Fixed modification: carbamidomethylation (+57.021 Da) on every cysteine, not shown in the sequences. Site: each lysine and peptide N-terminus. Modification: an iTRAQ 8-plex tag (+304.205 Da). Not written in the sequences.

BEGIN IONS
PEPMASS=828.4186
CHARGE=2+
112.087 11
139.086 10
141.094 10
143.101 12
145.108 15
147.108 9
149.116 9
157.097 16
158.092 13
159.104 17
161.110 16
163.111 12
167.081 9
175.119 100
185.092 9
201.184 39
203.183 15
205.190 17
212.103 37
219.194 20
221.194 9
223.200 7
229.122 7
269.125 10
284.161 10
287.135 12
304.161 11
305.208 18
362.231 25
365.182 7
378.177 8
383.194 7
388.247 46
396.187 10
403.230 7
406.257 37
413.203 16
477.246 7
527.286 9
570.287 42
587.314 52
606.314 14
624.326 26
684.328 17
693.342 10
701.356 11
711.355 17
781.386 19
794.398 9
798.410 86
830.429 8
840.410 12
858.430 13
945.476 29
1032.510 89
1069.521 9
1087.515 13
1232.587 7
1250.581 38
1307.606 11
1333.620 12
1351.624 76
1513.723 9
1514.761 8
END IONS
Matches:
#1 TW(diox)SFPNPSVER (90%)
PTMs: dioxidation on W2
Mass error: -1.9 ppm
Share of listed intensity explained: 61%
Backbone bonds with an ion: 9 of 10
Measured neutral mass: 1654.823 Da
Order not shown by the fragments: P7-S8
Explained peaks:
y1: 175.119
y9: 1032.510
y7: 798.410
y5: 587.314
y5-NH3: 570.287
y10: 1250.581
internal-PN: 212.103
b1: 406.257
y8: 945.476
b2: 624.326
y7-NH3: 781.386
y6-NH3: 684.328
b3: 711.355
internal-PS-CO: 157.097
internal-PSVE: 413.203
b2-H2O: 606.314
b4: 858.430
y1-NH3: 158.092
y2-NH3: 287.135
b4-H2O: 840.410
y2: 304.161
Imm-R-NH3: 112.087
y6: 701.356
b3-H2O: 693.342
internal-PSV: 284.161
internal-PNPS: 396.187
internal-PS-H2O: 167.081
b6: 1069.521
internal-PS: 185.092
a4: 830.429
y3: 403.230

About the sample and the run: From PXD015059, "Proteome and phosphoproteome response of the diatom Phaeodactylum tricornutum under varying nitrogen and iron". The sample was taken from Phaeodactylum tricornutum. Sample conditions: material: cells. Peptides were generated by digestion with trypsin. The spectra were recorded on LTQ Orbitrap Velos.